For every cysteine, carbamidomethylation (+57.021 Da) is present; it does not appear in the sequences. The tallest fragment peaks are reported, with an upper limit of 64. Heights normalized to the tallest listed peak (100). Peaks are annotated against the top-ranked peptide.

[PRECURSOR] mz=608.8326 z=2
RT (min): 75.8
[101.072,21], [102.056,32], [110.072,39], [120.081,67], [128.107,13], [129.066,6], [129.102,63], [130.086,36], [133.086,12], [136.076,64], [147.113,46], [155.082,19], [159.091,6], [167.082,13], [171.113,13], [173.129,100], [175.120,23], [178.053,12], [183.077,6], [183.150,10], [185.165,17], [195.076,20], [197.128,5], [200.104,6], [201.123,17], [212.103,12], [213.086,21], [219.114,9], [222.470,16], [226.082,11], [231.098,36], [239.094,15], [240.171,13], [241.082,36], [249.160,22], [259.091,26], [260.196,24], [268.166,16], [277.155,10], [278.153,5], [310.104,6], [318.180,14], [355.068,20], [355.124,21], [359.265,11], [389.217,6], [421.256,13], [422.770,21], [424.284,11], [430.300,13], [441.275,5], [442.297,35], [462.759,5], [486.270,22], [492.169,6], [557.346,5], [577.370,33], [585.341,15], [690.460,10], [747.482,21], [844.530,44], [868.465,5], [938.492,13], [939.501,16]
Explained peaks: 147.113 is y1; 260.196 is y2; 359.265 is y3; 430.300 is y4; 577.370 is y5; 690.460 is y6; 747.482 is y7; 844.530 is y8; 422.770 is y8++; 259.091 is b2; 129.102 is y1-H2O; 130.086 is y1-NH3; 241.082 is b2-H2O; 355.124 is b3-H2O; 102.056 is a1; 231.098 is a2; 268.166 is internal PGI; 318.180 is internal GIF; 389.217 is internal GIFA; 486.270 is internal PGIFA; 585.341 is internal PGIFAV; 120.081 is Imm-F
Top hit: EENPGIFAVLK - near certain
Theoretical neutral mass: 1215.6499 Da
Precursor mass error: +0.6 ppm
Intensity explained: 47%
Cleavages seen: 9 of 10
Taxon: Homo sapiens
Neutral mass: 1215.651 Da
Stretches of unproven order: none

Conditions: The sample was taken from Homo sapiens. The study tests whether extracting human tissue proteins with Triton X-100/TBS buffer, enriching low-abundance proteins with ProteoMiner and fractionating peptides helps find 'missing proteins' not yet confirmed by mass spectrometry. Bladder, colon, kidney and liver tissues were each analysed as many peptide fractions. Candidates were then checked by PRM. The sample: material: colon tissue; method: LC-MS/MS, Q Exactive HF. Note that fragmentation was by HCD.